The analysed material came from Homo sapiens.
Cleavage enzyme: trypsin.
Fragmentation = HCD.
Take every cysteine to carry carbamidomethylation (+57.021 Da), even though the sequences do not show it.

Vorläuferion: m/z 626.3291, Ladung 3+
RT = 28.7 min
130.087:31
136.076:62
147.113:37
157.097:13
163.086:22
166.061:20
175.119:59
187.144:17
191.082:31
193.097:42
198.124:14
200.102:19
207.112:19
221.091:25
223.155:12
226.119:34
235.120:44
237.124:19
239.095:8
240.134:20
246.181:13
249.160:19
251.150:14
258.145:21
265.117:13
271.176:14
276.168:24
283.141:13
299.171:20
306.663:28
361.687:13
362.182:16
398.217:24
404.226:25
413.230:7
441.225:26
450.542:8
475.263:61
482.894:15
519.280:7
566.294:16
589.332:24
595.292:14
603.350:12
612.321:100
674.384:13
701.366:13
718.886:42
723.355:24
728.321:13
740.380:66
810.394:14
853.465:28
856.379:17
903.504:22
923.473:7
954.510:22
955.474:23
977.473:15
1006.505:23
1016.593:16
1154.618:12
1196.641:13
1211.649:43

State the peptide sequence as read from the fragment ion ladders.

Converting the precursor at m/z 626.3291 (3+) to neutral mass gives 1875.965 Da.

y series, read from the C-terminus, beginning at water plus a proton (19.018):
y1 175.119: +156.101 = R
y3 404.226: +229.107 = a gap that may be Q + T (this step gives no order)
y4 475.263: +71.037 = A
y5 612.321: +137.058 = H
y6 740.380: +128.059 = Q
y7 853.465: +113.085 = L/I
y8 954.510: +101.045 = T
y10 1154.618: +200.108 = a gap that may be L/I + S, or T + V (this step gives no order)
y11 1211.649: +57.031 = G
Last y ion to whole peptide (MH+): 665.32 = residues not identified by this step

Here is the b series, read from the N-terminus and starting from a proton (1.007):
b1 191.082: +190.075 = F with the terminal +43.01
b3 441.225: +250.143 = a gap that may be H + L/I (this step gives no order)
b(n) 723.355: +282.130 = residues not identified by this step
b(n) 810.394: +87.039 = S
b(n) 923.473: +113.079 = L/I

Joining the ladders at b 441.225 and y 1211.649: 225.11 = a gap that may be P + Q (this step gives no order)

Together the steps give [Carbamyl]-F[250.143 Da][225.11 Da]GSLTLQHA[229.107 Da]R, with each open stretch written as its mass. Leu and Ile weigh the same, so both are written L.

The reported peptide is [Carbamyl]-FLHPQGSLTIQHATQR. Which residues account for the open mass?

250.143 Da is LH, whose residues add up to 250.143.
225.11 Da is PQ, whose residues add up to 225.111.
229.107 Da is TQ, whose residues add up to 229.106.
Peptide mass: 1875.970 Da (calculated).

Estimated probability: 99%
Explained peaks:
- a1, 163.086
- y1, 175.119
- b1, 191.082
- int. PQ-CO, 198.124
- int. LH-CO, 223.155
- int. PQ, 226.119
- int. HP, 235.120
- int. GSL-H2O, 240.134
- int. LH, 251.150
- int. GSL, 258.145
- a2, 276.168
- int. PQG, 283.141
- y5^2, 306.663
- y6-H2O^2, 361.687
- b6^2, 362.182
- y3, 404.226
- a3, 413.230
- b3, 441.225
- y4, 475.263
- y5-NH3, 595.292
- y5, 612.321
- y13^2, 718.886
- b6, 723.355
- y6, 740.380
- b7, 810.394
- y7, 853.465
- b8, 923.473
- y8, 954.510
- b9-H2O, 1006.505
- y10, 1154.618
- y11, 1211.649